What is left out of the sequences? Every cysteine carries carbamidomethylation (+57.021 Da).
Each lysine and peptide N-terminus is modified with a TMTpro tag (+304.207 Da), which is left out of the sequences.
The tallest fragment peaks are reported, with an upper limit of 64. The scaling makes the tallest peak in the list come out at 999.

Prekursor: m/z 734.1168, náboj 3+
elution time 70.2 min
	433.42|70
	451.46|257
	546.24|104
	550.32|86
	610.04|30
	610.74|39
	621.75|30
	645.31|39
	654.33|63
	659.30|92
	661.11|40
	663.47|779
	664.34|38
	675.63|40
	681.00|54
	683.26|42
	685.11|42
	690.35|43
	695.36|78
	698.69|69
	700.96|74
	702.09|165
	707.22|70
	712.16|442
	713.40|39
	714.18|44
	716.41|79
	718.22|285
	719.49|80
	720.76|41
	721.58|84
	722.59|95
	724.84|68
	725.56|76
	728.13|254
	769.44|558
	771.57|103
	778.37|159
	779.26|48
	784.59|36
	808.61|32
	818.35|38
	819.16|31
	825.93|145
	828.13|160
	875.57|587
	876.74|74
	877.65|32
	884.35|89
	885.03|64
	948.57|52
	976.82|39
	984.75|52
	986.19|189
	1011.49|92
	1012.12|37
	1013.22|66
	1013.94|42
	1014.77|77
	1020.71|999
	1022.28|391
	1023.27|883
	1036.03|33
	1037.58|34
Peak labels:
663.47,y3 or y6^2+
875.57,b10^2+ or b5
769.44,b8^2+
712.16,b7^2+
451.46,y1
728.13,prec-H2O^3+
828.13,y9^2+
778.37,y4
825.93,b9^2+
546.24,b2
771.57,y8^2+
659.30,b3
884.35,y10^2+
550.32,y2
779.26,y4 iso1
Top hit: QIITDKDDLVK
Estimated confidence: almost certain, 99%
Molecular formula: C80[13C]21H173N17[15N]6O29 | Backbone bonds with an ion: 7 of 10 | Protein's organism: Homo sapiens | Stretches of unproven order: T4-D7

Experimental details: The sample material stems from Homo sapiens. Sample conditions: material: cultured cells; health: pancreatic ductal adenocarcinoma (KRAS mutant); extract: total peptides (global proteome); multiplexed conditions: SCH772984 1 uM vs vehicle (DMSO), 1 h and 24 h; fraction: 8. Protease: trypsin. Which instrument and fragmentation? Orbitrap Fusion Lumos and CID. Fragments were measured at unit resolution, so match them within 0.5 m/z.